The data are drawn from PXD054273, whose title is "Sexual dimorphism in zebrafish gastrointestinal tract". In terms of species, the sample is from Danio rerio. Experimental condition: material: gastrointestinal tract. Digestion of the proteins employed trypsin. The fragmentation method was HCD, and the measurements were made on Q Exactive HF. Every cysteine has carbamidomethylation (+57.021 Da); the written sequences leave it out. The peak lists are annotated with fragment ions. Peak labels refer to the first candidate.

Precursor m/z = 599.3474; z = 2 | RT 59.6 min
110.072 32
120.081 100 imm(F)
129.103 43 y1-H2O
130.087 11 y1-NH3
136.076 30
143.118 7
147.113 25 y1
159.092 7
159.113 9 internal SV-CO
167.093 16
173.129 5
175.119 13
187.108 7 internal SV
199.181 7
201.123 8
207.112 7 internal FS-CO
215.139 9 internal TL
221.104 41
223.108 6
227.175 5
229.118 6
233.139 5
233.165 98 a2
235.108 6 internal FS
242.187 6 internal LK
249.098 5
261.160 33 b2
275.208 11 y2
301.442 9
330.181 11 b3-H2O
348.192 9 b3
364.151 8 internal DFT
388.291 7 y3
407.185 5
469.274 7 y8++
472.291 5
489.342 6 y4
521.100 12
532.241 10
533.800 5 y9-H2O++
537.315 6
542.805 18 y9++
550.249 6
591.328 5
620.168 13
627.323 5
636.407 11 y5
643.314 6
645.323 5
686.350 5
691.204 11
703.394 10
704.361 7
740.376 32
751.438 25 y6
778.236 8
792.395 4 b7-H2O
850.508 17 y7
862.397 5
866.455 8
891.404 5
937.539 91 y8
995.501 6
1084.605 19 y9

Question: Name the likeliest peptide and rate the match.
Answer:
1) LFSVDFTLKK | firm, 99%